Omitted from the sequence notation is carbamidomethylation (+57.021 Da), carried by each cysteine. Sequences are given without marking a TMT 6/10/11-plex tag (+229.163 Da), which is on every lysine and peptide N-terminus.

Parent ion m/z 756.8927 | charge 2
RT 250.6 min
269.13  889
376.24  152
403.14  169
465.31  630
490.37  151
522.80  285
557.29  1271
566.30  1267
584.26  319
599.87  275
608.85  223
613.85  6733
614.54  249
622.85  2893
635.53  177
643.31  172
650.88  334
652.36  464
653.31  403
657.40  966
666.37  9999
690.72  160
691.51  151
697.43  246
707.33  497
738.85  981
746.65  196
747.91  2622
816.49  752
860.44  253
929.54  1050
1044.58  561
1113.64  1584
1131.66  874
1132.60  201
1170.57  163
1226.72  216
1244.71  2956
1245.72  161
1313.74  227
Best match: IFYYIDSLSY (prob. 99%)
Modifications: only the fixed ones
Molecular formula: C72[13C]4H106N11[15N]O20
Precursor mass error: -2.8 ppm
Explained intensity: 35%
Cleavages seen: 8 of 9
Protein match: Regucalcin (Rgn, Q03336)
Location: 164-173
Order not shown by the fragments: S9-Y10
Fragment annotation: 269.13 = y2; 584.26 = y5; 697.43 = y6; 860.44 = y7; 1170.57 = y9; 490.37 = b2; 816.49 = b4; 929.54 = b5; 1044.58 = b6; 1131.66 = b7; 1244.71 = b8; 566.30 = y5-H2O; 1113.64 = b7-H2O; 1226.72 = b8-H2O; 1313.74 = b9-H2O; 747.91 = precursor-H2O^2; 1132.60 = b7 iso1; 1245.72 = b8 iso1

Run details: The sample was prepared from Rattus norvegicus. Sample conditions: strain: Han Wistar (RjHan:WI); time: 12 weeks on diet; diet: CDAA and CSAA animals mixed in one TMT plex. For digestion, trypsin was used. Fragmentation was carried out by CID, with Orbitrap Fusion Lumos as the instrument. The fragment scans are low resolution (about ±0.5 m/z).